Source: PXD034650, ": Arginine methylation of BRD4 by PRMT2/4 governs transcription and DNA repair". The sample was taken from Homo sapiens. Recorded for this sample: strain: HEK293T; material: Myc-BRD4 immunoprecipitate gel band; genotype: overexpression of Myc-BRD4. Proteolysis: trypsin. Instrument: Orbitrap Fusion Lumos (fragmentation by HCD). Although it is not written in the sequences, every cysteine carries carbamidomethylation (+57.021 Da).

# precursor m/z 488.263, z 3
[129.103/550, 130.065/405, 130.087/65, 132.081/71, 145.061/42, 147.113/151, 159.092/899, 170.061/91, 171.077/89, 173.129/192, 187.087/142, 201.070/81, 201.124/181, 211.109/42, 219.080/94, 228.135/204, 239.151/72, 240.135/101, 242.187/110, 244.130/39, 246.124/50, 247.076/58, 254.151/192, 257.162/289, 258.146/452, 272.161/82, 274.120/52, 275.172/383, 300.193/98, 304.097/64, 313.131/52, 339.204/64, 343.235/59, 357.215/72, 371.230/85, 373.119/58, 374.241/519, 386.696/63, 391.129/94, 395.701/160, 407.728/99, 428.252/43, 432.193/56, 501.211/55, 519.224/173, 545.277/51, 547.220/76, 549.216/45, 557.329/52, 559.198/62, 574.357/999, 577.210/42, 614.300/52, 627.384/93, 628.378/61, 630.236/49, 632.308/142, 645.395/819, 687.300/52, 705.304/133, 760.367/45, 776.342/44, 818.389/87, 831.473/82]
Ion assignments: y1-H2O (129.103); y1-NH3 (130.087); internal-GS (145.061); y1 (147.113); imm. W (159.092); internal-SL-CO (173.129); internal-SL (201.124); internal-N(+0.98)M-CO (219.080); internal-VQ (228.135); b2 (242.187); internal-KN(+0.98) (244.130); internal-SW-CO (246.124); internal-N(+0.98)M (247.076); internal-ASL-H2O (254.151); y2-H2O (257.162); y2-NH3 (258.146); internal-ASL (272.161); internal-SW (274.120); y2 (275.172); internal-SLV (300.193); internal-N(+0.98)MG (304.097); b3-H2O (339.204); b3 (357.215); internal-ASLV (371.230); y3 (374.241); internal-N(+0.98)MGS (391.129); y7-NH3^2 (407.728); internal-SLVQ (428.252); internal-KN(+0.98)MG (432.193); b5 (545.277); y5-NH3 (557.329); y5 (574.357); b6-H2O (614.300); y6-H2O (627.384); b6 (632.308); y6 (645.395); b7 (818.389); y7 (831.473)
First choice: IKN(+0.98)MGSWASLVQK
P(correct): 98%
PTMs: deamidation on N3
Formula: C65H107N17O19S
From protein: Bromodomain-containing protein 4 (BRD4, O60885)
Location: 1196-1208
Organism: Homo sapiens